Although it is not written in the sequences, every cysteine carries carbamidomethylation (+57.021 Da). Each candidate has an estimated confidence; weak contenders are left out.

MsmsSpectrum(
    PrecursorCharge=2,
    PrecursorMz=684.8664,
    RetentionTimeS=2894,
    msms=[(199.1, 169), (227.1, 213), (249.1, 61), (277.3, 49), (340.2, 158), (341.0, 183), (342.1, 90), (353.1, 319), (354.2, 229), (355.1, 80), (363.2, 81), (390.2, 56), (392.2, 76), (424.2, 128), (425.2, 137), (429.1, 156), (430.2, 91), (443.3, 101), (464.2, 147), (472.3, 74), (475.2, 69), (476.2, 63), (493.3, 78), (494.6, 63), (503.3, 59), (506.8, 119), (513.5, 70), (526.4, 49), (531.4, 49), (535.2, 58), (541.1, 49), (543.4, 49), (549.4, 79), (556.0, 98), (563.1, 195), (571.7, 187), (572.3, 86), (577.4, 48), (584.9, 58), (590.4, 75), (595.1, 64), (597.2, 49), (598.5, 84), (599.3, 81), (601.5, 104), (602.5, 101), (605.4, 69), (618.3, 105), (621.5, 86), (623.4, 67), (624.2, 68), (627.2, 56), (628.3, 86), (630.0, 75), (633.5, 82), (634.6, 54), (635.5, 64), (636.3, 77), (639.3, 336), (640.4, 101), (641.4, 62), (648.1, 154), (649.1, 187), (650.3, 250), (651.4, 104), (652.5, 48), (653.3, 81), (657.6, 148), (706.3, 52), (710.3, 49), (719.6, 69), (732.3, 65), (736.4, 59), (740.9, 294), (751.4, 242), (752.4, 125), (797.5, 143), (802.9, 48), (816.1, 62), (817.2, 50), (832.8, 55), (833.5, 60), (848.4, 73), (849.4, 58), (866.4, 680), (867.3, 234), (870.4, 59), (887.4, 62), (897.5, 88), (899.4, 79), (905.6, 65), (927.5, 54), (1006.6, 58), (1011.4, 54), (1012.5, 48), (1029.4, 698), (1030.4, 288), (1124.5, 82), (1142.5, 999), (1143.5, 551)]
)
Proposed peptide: LILYDTSVTSEK
Probability correct: 99%
Next best: none found
Modified residues: none
Calculated monoisotopic mass: 1367.7184 Da
Mass error: -0.1 ppm
Explained intensity: 46%
Bonds covered: 8 of 11
Source protein: J domain-containing protein (TCDM_05536, V5BN17)
Observed mass: 1367.718 Da
Order not shown by the fragments: S7-V8, S10-K12
Matched peaks: {"363.2": "y3 +SEK", "464.2": "y4 +T", "650.3": "y6 +SV", "751.4": "y7 +T", "866.4": "y8 +D", "1029.4": "y9 +Y", "1142.5": "y10 +L", "571.7": "y10^2+", "628.3": "y11^2+ +I", "227.1": "b2 +LI", "340.2": "b3 +L", "503.3": "b4 +Y", "618.3": "b5 +D", "1006.6": "b9", "848.4": "y8-H2O", "1011.4": "y9-H2O", "1124.5": "y10-H2O", "887.4": "b8-H2O", "199.1": "a2", "475.2": "a4", "590.4": "a5", "651.4": "y6 isotope", "752.4": "y7 isotope", "867.3": "y8 isotope", "1030.4": "y9 isotope", "1143.5": "y10 isotope"}

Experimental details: Organism: Trypanosoma cruzi Dm28c. The sample: strain: Dm28c; genotype: wild type. Protease used: trypsin. Note that the instrument was LTQ Orbitrap XL ETD. Fragments were measured at unit resolution, so match them within 0.5 m/z.